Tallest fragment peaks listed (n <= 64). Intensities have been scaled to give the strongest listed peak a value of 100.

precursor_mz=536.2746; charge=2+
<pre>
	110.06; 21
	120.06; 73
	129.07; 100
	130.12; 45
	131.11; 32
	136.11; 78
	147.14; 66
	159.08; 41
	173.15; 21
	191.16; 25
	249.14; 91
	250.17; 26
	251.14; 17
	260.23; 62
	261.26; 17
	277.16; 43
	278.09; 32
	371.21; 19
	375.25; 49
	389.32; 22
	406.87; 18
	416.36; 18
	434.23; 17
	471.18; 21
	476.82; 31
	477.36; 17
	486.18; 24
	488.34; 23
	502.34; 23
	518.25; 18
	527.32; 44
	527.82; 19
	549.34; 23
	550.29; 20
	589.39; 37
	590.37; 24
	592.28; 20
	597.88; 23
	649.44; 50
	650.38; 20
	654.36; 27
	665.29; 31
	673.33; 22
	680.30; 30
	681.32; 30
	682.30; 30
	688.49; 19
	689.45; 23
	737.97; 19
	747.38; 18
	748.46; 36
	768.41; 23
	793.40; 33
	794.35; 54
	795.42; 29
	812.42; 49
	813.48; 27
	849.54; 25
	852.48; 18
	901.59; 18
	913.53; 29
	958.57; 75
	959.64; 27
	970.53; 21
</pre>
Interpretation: TGTYM(+15.99)IELK, 0.99
Elemental formula: C47H78N10O16S; Monoisotopic mass: 1070.5318 Da; Error: +2.7 ppm; Matched intensity: 35%; Protein: Uncharacterized protein (Nmar_1651, A9A1N2); Organism: Nitrosopumilus maritimus; Precursor neutral mass: 1070.535 Da
Fragment annotation: {"129.07": "y1-H2O", "136.11": "immonium Y", "147.14": "y1", "260.23": "y2", "794.35": "b7-H2O", "649.44": "y5", "812.42": "y6", "527.32": "precursor-H2O++", "159.08": "b2", "665.29": "b6-H2O", "913.53": "y7", "813.48": "y6 M+1", "502.34": "y4", "389.32": "y3", "970.53": "y8", "650.38": "y5 M+1", "406.87": "y6++"}

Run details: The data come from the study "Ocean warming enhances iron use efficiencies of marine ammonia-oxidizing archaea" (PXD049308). The origin of the sample is Nitrosopumilus maritimus SCM1. Sample conditions: strain: SCM1; material: whole cells; medium: trace metal clean medium with 1 mM ammonia. Protease used: trypsin. Spectrometer: Orbitrap Fusion. MS2 resolution: low (0.5 m/z tolerance).